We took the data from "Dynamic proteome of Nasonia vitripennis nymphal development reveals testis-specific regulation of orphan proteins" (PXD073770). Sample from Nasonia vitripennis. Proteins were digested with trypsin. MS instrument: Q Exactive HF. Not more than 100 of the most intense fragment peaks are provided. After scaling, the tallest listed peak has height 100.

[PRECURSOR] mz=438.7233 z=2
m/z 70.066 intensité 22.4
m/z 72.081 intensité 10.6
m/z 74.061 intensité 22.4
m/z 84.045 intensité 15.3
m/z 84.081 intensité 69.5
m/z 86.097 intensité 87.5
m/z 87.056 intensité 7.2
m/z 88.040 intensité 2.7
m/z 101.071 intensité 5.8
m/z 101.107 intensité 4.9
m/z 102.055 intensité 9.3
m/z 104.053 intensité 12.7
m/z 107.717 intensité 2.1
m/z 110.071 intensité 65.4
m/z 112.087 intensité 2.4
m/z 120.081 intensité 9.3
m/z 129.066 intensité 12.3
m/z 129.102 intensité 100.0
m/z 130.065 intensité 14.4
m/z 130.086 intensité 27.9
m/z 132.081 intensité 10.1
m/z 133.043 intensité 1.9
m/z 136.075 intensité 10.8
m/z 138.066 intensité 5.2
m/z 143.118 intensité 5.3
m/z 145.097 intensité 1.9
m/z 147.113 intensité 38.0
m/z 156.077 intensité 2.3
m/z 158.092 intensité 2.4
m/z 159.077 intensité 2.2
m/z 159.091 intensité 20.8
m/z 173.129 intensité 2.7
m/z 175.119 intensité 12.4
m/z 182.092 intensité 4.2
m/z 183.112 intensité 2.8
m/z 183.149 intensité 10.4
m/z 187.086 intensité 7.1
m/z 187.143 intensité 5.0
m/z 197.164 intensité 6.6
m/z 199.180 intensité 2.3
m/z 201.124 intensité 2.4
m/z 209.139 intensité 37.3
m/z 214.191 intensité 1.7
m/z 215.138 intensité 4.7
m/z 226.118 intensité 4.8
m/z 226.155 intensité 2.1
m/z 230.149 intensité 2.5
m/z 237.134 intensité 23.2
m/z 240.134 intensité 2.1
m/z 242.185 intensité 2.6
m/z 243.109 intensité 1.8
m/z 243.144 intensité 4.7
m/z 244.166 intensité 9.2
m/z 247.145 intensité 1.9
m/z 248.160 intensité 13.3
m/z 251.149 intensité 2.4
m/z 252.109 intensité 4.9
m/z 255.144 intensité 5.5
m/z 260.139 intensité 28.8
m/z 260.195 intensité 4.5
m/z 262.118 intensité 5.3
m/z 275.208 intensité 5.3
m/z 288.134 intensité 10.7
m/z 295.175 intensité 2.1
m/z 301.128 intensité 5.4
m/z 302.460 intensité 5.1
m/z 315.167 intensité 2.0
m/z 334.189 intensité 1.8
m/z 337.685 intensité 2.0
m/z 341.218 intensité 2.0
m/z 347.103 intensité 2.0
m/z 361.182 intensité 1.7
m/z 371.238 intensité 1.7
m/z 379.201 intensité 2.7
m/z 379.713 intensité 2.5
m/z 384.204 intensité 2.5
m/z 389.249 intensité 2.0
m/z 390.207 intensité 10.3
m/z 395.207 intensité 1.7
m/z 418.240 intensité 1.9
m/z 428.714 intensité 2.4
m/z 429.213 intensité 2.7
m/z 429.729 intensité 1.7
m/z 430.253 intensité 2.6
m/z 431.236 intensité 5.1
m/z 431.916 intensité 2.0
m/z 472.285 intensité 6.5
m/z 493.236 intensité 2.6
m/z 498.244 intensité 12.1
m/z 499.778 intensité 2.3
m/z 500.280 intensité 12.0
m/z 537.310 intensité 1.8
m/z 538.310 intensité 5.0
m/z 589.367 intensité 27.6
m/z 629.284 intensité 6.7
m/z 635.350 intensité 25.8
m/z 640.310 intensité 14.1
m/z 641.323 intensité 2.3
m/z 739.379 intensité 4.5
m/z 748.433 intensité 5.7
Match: HVFNMTK
Reliability: very strong, 99%
PTMs: none | Elemental formula: C39H61N11O10S | Calculated mass: 875.4324 Da | Mass error: -0.4 ppm | Matched intensity: 47% | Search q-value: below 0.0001 | From protein: Uncharacterized protein (100679541, A0A7M7GDR0) | Measured neutral mass: 875.432 Da
Ion assignments:
- immonium V, 72.081
- immonium T, 74.061
- immonium K-NH3, 84.081
- immonium N, 87.056
- immonium K, 101.107
- immonium M, 104.053
- immonium H, 110.071
- immonium F, 120.081
- y1-H2O, 129.102
- y1-NH3, 130.086
- y1, 147.113
- a2, 209.139
- y2-H2O, 230.149
- b2, 237.134
- y2, 248.160
- y3, 379.201
- b3, 384.204
- b4, 498.244
- b5, 629.284
- y5, 640.310
- y6, 739.379